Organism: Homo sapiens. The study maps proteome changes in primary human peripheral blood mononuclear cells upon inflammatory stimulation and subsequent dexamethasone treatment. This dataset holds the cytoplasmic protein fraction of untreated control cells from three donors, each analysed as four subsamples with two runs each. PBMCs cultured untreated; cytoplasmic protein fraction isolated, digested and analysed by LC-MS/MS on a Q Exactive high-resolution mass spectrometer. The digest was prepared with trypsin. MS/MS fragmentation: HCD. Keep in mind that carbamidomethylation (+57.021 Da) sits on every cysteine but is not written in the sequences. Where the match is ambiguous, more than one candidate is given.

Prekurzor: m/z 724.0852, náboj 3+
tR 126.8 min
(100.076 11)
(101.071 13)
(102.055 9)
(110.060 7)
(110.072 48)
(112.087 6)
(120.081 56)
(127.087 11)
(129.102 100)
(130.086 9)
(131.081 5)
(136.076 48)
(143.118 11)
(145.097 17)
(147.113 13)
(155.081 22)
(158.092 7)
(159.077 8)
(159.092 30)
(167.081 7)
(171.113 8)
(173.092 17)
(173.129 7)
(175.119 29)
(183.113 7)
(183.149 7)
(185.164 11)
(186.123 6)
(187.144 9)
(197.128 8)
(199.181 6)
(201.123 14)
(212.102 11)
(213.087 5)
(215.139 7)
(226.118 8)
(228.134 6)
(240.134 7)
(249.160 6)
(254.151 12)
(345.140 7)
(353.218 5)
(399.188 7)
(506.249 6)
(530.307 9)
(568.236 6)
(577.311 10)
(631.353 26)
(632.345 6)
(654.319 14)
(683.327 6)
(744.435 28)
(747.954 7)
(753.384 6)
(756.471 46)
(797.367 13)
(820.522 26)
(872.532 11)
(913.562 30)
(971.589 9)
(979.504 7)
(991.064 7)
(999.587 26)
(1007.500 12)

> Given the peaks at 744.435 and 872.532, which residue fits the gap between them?
The two peaks differ by 128.097; this matches lysine (K), residue mass 128.095.

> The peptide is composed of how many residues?
The peptide is 19 residues long.

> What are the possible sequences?
  ATGDWKGLRITVKLTIQNR (0.99)

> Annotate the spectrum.
101.071: immonium Q, 112.087: immonium R-17, 145.097: a2, 155.081: b2-18, 158.092: y1-17, 159.092: immonium W, 173.092: b2, 175.119: y1, 212.102: b3-18, 345.140: b4, 530.307: y4, 631.353: y5, 744.435: y6, 747.954: y13-17^2, 756.471: y13^2, 820.522: y14^2, 872.532: y7, 913.562: y15^2, 971.589: y8, 991.064: y17-17^2, 999.587: y17^2

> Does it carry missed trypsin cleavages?
The sequence shows 3: after K6, R9 and K13.